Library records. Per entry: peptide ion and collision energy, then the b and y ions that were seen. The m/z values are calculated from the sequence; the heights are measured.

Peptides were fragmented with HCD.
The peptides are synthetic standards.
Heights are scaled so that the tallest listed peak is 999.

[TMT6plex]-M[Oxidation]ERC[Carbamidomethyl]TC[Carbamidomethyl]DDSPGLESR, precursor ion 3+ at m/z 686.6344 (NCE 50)
[175.119,639] y(1)
[262.151,999] y(2)
[329.680,40] y(6)++
[377.206,30] b(1)
[391.194,90] y(3)
[504.278,70] y(4)
[506.248,20] b(2)
[561.299,260] y(5)
[568.238,70] y(10)++
[657.260,30] b(8)++
[658.352,430] y(6)
[745.384,669] y(7)
[834.355,10] b(12)++
[860.411,180] y(8)
[975.438,70] y(9)
[1135.468,90] y(10)
[1236.516,40] y(11)
[1396.547,20] y(12)

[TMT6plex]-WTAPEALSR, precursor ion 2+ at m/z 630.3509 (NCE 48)
[175.119,999] y(1)
[262.151,200] y(2)
[375.235,80] y(3)
[416.250,569] b(1)
[446.272,480] y(4)
[517.297,659] b(2)
[575.315,30] y(5)
[588.334,879] b(3)
[672.367,160] y(6)
[743.405,90] y(7)
[814.430,320] b(5)
[844.452,100] y(8)
[885.467,50] b(6)

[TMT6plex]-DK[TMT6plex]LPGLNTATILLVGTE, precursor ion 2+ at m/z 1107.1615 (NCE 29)
[249.108,20] y(2)
[306.130,10] y(3)
[345.197,30] b(1)
[405.198,20] y(4)
[518.282,10] y(5)
[631.366,20] y(6)
[649.398,40] b(8)++
[684.916,130] b(9)++
[702.455,10] b(2)
[735.440,390] b(10)++
[791.982,529] b(11)++
[815.539,60] b(3)
[848.524,999] b(12)++
[905.066,490] b(13)++
[954.600,160] b(14)++
[983.111,50] b(15)++
[1033.635,30] b(16)++
[1082.697,20] b(6)
[1196.740,10] b(7)
[1368.825,20] b(9)
[1469.873,20] b(10)
[1582.957,20] b(11)
[1696.041,10] b(12)

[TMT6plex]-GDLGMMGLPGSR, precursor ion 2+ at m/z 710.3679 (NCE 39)
[175.119,470] y(1)
[262.151,40] y(2)
[287.192,140] b(1)
[402.219,859] b(2)
[416.225,509] y(4)
[515.303,150] b(3)
[529.309,70] y(5)
[572.324,290] b(4)
[586.331,170] y(6)
[703.365,490] b(5)
[717.371,140] y(7)
[834.405,250] b(6)
[848.412,100] y(8)
[891.427,999] b(7)
[905.433,260] y(9)
[1004.511,440] b(8)
[1018.517,599] y(10)
[1133.544,90] y(11)
[1158.585,30] b(10)

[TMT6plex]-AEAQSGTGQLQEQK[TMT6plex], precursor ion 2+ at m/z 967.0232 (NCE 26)
[301.207,450] b(1)
[376.276,889] y(1)
[430.250,949] b(2)
[501.287,659] b(3)
[504.334,969] y(2)
[629.346,999] b(4)
[633.377,579] y(3)
[716.378,619] b(5)
[761.435,609] y(4)
[773.399,300] b(6)
[816.923,80] y(13)++
[931.468,220] b(8)
[1002.578,180] y(6)
[1172.611,410] b(10)
[1217.669,500] y(9)
[1300.669,340] b(11)
[1304.701,789] y(10)
[1429.712,480] b(12)
[1432.759,270] y(11)
[1503.797,430] y(12)
[1557.771,290] b(13)

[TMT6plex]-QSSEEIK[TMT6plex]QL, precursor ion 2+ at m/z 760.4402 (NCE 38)
[260.160,30] y(2)
[358.229,999] b(1)
[445.261,340] b(2)
[532.293,190] b(3)
[617.418,669] y(3)
[630.864,829] b(7)++
[661.335,360] b(4)
[694.893,539] b(8)++
[730.502,330] y(4)
[790.378,919] b(5)
[859.545,210] y(5)
[903.462,500] b(6)
[988.588,90] y(6)
[1075.620,220] y(7)
[1162.652,440] y(8)

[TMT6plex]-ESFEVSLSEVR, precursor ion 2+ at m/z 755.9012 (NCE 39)
[175.119,799] y(1)
[274.187,999] y(2)
[359.213,400] b(1)
[403.230,40] y(3)
[446.245,220] b(2)
[490.262,50] y(4)
[593.313,160] b(3)
[603.346,40] y(5)
[690.378,80] y(6)
[722.356,460] b(4)
[789.446,130] y(7)
[821.424,200] b(5)
[908.456,200] b(6)
[918.489,40] y(8)
[1021.540,40] b(7)
[1065.557,50] y(9)
[1108.572,40] b(8)
[1152.589,130] y(10)
[1237.615,40] b(9)
[1336.683,30] b(10)

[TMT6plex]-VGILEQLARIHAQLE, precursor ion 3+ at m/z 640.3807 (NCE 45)
[148.060,220] y(1)
[261.145,120] y(2)
[329.239,170] b(1)
[386.260,430] b(2)
[499.344,799] b(3)
[605.379,999] b(9)++
[612.428,410] b(4)
[661.922,260] b(10)++
[730.451,280] b(11)++
[741.471,270] b(5)
[765.970,50] b(12)++
[829.999,20] b(13)++
[869.529,150] b(6)
[937.521,30] y(8)
[982.613,40] b(7)
[1050.605,20] y(9)
[1053.651,40] b(8)

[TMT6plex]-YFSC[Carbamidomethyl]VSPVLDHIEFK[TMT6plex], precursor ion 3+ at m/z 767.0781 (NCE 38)
[376.276,330] y(1)
[393.234,160] b(1)
[451.768,220] y(5)++
[509.282,60] y(6)++
[523.344,500] y(2)
[540.302,130] b(2)
[565.824,50] y(7)++
[627.334,150] b(3)
[652.387,999] y(3)
[663.885,90] y(9)++
[707.401,30] y(10)++
[765.471,549] y(4)
[767.882,110] b(11)++
[787.365,350] b(4)
[824.424,30] b(12)++
[880.466,20] y(13)++
[886.433,280] b(5)
[888.945,30] b(13)++
[902.530,180] y(5)
[954.000,10] y(14)++
[973.465,470] b(6)
[1017.557,140] y(6)
[1130.641,70] y(7)
[1169.586,120] b(8)
[1229.709,10] y(8)
[1282.670,40] b(9)
[1326.762,50] y(9)
[1397.697,180] b(10)
[1413.794,20] y(10)

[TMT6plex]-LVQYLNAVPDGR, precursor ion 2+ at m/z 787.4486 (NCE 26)
[175.119,60] y(1)
[232.140,999] y(2)
[343.254,230] b(1)
[347.167,20] y(3)
[442.323,180] b(2)
[444.220,300] y(4)
[543.289,30] y(5)
[570.381,130] b(3)
[614.326,30] y(6)
[728.369,70] y(7)
[733.445,110] b(4)
[841.453,70] y(8)
[846.529,90] b(5)
[960.572,80] b(6)
[1004.516,80] y(9)
[1031.609,170] b(7)
[1130.677,410] b(8)
[1132.575,150] y(10)
[1231.643,180] y(11)
[1342.757,490] b(10)

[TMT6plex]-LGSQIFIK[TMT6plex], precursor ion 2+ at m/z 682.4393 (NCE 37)
[343.254,519] b(1)
[376.276,999] y(1)
[400.276,260] b(2)
[487.308,310] b(3)
[489.360,529] y(2)
[615.366,949] b(4)
[636.428,879] y(3)
[728.450,829] b(5)
[749.512,370] y(4)
[875.519,779] b(6)
[877.571,130] y(5)
[964.603,140] y(6)
[988.603,410] b(7)
[1021.624,589] y(7)

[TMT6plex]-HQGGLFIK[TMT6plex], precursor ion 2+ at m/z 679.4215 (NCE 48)
[305.169,40] b(4)++
[367.229,999] b(1)
[376.276,929] y(1)
[489.360,270] y(2)
[495.288,300] b(2)
[552.309,150] b(3)
[609.331,360] b(4)
[636.428,130] y(3)
[722.415,160] b(5)
[749.512,30] y(4)
[863.555,50] y(6)
[869.483,60] b(6)
[991.614,40] y(7)

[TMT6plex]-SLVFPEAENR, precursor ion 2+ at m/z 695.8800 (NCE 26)
[175.119,290] y(1)
[289.162,829] y(2)
[317.202,330] b(1)
[430.286,500] b(2)
[489.242,619] y(4)
[529.355,829] b(3)
[676.423,999] b(4)
[715.337,559] y(6)
[862.405,609] y(7)
[902.518,569] b(6)
[961.474,380] y(8)
[973.556,140] b(7)
[1074.558,310] y(9)
[1102.598,529] b(8)
[1216.641,180] b(9)

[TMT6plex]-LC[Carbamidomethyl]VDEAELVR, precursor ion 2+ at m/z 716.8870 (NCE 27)
[175.119,150] y(1)
[274.187,10] y(2)
[343.254,70] b(1)
[387.271,60] y(3)
[503.285,40] b(2)
[587.351,50] y(5)
[602.353,30] b(3)
[716.394,280] y(6)
[717.380,999] b(4)
[831.421,30] y(7)
[846.423,80] b(5)
[917.460,70] b(6)
[930.489,30] y(8)
[1046.503,170] b(7)
[1090.520,90] y(9)
[1159.587,70] b(8)
[1258.655,40] b(9)